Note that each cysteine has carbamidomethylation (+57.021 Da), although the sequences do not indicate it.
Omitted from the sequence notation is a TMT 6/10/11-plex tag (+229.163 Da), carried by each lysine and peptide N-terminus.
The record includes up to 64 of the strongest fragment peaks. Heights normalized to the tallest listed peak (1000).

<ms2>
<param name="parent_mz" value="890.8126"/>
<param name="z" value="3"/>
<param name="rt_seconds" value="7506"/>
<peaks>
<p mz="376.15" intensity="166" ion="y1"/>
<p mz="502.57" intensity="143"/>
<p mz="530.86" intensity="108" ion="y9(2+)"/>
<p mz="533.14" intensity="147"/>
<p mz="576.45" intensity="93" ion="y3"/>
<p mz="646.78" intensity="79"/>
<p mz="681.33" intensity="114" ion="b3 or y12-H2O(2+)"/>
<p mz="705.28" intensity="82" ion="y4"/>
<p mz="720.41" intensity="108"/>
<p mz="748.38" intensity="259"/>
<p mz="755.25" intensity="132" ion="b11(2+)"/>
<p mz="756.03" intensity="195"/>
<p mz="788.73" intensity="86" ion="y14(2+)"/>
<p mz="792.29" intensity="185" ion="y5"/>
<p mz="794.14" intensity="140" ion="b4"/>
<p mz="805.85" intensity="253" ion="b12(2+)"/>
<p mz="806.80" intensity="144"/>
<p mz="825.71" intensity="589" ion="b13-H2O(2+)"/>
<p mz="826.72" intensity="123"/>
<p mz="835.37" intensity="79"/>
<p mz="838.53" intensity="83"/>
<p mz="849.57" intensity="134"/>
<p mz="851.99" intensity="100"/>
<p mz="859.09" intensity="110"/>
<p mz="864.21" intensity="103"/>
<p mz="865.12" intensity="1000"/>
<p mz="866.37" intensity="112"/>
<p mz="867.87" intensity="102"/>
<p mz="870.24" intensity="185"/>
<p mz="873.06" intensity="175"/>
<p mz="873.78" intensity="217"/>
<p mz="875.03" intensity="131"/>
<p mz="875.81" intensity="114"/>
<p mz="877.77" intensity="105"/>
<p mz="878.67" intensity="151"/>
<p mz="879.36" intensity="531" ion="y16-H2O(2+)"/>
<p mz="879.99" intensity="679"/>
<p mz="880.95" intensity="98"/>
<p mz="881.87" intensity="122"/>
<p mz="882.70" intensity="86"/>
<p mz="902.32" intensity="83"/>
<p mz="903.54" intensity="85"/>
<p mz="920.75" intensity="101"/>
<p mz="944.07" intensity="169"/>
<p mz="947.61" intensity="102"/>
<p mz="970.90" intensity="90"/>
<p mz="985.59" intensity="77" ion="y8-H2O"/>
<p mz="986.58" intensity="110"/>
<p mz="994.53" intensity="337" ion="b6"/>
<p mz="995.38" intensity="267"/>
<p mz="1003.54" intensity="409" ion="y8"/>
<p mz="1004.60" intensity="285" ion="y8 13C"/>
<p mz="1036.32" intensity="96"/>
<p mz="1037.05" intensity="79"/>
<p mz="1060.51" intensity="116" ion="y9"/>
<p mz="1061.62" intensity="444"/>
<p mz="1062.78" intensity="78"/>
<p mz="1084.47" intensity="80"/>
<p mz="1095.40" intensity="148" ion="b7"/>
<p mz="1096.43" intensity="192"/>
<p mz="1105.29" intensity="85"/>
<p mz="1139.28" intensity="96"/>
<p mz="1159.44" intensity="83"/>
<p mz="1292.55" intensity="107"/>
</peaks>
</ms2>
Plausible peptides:
- CYQITVTPVFATGPGGSESLK	high
Modified residues: only the fixed ones; Formula: C114[13C]8H194N26[15N]2O36S; Precursor error: +0.7 ppm; Backbone bonds with an ion: 10 of 20; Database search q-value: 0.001; Protein: Interleukin-6 receptor subunit beta (Il6st, Q00560); Residues: 489-509; Species: Mus musculus; Precursor neutral mass: 2669.416 Da; Order taken from the database: C1-I4, T5-V6, P8-A11, P14-G16, S19-L20

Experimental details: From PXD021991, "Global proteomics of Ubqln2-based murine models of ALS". Species in the dataset: Homo sapiens and Mus musculus. Recorded for this sample: material: hippocampus; tmt channels: Ubqln2 knockout and wild type littermates mixed; method: TMT10-plex SPS-MS3, Orbitrap Fusion; fraction: 1. Digest: trypsin. Fragmentation type: CID. Expect fragment mass errors of up to 0.5 m/z.